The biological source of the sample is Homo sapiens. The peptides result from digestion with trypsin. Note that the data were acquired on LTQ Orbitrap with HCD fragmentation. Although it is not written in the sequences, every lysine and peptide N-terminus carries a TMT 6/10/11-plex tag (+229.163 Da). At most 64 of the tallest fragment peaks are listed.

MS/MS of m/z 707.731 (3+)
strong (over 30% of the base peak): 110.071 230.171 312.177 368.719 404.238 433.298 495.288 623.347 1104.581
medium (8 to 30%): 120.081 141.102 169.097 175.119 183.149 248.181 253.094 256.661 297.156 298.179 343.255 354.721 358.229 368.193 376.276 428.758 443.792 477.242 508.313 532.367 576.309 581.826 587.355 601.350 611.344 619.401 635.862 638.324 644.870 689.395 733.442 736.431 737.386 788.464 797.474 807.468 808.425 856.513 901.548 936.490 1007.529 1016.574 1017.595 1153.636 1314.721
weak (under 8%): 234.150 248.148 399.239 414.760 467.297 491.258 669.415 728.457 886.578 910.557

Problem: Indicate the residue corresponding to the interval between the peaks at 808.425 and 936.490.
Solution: The residue matching the gap of 128.065 is glutamine (Q), residue mass 128.059.

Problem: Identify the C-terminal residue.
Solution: Arginine, symbol R.

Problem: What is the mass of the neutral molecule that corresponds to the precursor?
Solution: First m/z − 1.00728, then × 3: 2120.171 Da.

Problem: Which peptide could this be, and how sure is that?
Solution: QHQLAPLPAQAVFASGTR (0.99)

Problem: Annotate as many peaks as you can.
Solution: {"b3 2+": 312.177, "intact tag": 230.171, "b2": 495.288, "y11": 1104.581, "imm. H": 110.071, "b3": 623.347, "b5 2+": 404.238, "b4 2+": 368.719, "b5": 807.468, "b4": 736.431, "y6": 638.324, "internal PAQ": 297.156, "y8": 808.425, "y1": 175.119, "internal PAQA": 368.193, "internal AP-CO": 141.102, "y9": 936.490, "b1": 358.229, "y10": 1007.529, "y13": 1314.721, "internal AP": 169.097, "imm. F": 120.081, "b2 2+": 248.148, "y5": 491.258, "a2": 467.297}

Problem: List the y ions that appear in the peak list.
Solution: y1, y5, y6, y8, y9, y10, y11 and y13.

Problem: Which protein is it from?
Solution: Piezo-type mechanosensitive ion channel component 1 (PIEZO1, Q92508), residues 955 to 972.

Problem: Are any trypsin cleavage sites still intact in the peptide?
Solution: It has none.

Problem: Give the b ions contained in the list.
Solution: b1, b2, b3, b4 and b5.